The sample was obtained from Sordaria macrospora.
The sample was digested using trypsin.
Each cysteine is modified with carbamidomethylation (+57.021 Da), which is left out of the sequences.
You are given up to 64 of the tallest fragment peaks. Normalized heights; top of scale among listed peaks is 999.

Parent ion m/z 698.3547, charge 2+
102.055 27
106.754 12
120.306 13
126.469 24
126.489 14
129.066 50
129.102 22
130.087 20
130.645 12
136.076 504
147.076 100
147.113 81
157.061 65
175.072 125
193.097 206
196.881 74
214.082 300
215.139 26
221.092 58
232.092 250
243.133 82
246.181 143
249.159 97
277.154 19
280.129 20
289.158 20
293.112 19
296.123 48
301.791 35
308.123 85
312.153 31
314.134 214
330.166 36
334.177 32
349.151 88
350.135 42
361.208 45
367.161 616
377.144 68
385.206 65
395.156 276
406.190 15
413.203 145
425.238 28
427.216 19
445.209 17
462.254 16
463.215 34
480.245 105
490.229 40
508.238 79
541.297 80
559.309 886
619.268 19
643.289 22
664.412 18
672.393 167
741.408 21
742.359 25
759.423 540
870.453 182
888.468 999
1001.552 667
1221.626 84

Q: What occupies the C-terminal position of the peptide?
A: Lysine, i.e. K.

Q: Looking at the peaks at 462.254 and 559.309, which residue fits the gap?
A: Measured gap 97.055 versus residue mass 97.053: a match to proline (P).

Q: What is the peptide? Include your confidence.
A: SSGYIESLPTDVK
Probability correct: 99%

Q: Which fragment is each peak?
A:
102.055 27 immonium E
106.754 12 ?
120.306 13 ?
126.469 24 ?
126.489 14 ?
129.066 50 ?
129.102 22 y1-H2O
130.087 20 y1-NH3
130.645 12 ?
136.076 504 immonium Y
147.076 100 a2
147.113 81 y1
157.061 65 b2-H2O
175.072 125 b2
193.097 206 internal-GY-CO
196.881 74 ?
214.082 300 b3-H2O
215.139 26 internal-IE-CO
221.092 58 internal-GY
232.092 250 b3
243.133 82 internal-IE
246.181 143 y2
249.159 97 internal-YI-CO
277.154 19 internal-YI
280.129 20 ?
289.158 20 ?
293.112 19 ?
296.123 48 internal-PTD-H2O
301.791 35 ?
308.123 85 internal-SGY
312.153 31 internal-IES-H2O
314.134 214 internal-PTD
330.166 36 internal-IES
334.177 32 internal-GYI
349.151 88 ?
350.135 42 ?
361.208 45 y3
367.161 616 a4
377.144 68 b4-H2O
385.206 65 ?
395.156 276 b4
406.190 15 ?
413.203 145 internal-PTDV
425.238 28 ?
427.216 19 internal-ESLP
445.209 17 ?
462.254 16 y4
463.215 34 ?
480.245 105 a5
490.229 40 b5-H2O
508.238 79 b5
541.297 80 y5-H2O
559.309 886 y5
619.268 19 b6-H2O
643.289 22 ?
664.412 18 ?
672.393 167 y6
741.408 21 y7-H2O
742.359 25 ?
759.423 540 y7
870.453 182 y8-H2O
888.468 999 y8
1001.552 667 y9
1221.626 84 y11